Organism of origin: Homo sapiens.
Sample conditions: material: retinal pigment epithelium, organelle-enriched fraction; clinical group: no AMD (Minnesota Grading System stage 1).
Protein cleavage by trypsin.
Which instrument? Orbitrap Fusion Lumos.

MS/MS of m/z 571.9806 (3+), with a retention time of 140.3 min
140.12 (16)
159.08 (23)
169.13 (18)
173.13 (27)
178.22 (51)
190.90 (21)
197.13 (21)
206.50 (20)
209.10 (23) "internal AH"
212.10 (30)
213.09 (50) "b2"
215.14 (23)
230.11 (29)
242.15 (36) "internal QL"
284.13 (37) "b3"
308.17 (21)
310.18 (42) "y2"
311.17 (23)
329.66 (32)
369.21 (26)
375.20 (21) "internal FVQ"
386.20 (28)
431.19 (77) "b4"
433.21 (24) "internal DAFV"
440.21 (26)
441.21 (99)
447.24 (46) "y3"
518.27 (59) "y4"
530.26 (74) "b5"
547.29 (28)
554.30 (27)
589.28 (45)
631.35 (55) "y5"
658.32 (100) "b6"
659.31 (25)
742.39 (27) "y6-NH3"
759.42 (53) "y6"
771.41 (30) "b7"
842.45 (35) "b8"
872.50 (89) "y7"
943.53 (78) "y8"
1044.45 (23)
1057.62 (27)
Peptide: PDAFVQLALQLAHYK (99%)
Modified residues: none
Share of listed intensity explained: 57%
Bond coverage: 12 of 14
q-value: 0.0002
Measured neutral mass: 1712.920 Da